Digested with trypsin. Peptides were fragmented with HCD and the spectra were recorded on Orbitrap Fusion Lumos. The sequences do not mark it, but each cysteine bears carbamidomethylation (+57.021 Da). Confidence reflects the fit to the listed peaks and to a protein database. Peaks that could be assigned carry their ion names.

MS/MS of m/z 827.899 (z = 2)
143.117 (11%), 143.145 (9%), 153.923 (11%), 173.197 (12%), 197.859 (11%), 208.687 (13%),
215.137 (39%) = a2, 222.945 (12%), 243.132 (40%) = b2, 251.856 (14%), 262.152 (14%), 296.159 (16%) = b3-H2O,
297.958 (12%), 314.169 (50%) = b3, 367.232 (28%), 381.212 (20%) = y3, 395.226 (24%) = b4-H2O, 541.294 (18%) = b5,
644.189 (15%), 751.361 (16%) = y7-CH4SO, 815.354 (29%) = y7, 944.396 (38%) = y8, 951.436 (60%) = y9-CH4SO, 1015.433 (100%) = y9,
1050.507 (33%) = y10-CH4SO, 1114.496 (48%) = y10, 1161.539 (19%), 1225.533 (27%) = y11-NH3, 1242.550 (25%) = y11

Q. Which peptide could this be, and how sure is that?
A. ELAVQVAEAM(+15.99)TDFSK (high, 99%)